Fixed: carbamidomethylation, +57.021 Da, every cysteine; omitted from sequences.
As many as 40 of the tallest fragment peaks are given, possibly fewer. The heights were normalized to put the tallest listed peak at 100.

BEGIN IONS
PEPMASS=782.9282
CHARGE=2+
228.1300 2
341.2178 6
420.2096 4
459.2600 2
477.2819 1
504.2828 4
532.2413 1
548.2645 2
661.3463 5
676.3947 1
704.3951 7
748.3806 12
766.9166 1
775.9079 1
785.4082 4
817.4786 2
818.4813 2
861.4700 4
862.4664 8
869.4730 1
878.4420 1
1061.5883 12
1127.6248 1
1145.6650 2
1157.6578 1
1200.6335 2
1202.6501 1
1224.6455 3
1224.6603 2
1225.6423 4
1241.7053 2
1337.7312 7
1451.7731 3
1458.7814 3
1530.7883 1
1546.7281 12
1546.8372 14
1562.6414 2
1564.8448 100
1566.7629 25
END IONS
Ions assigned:
y_4 420.2096
y_5 548.2645
y_6 661.3463
y_7 748.3806
y_8 861.4700
y_9 1061.5883
y_10 1224.6455
y_11 1337.7312
y_12 1451.7731
b_2 228.1300
b_3 341.2178
b_4 504.2828
b_5 704.3951
b_6 817.4786
b_9 1145.6650
b_9-H2O 1127.6248
y_10 13C 1225.6423
Leading candidate: LNLYK[Lactyl]LSLQGDTK
P(correct): 75%
Competing matches: anything else (25%)

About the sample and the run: Taxon: Mus musculus. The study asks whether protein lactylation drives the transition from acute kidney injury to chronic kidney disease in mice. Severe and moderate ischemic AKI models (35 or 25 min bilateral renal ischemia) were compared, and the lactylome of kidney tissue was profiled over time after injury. Sample conditions: material: kidney. Protease: trypsin. Instrument | timsTOF Pro. Note that fragments of known charge are reported as if singly charged.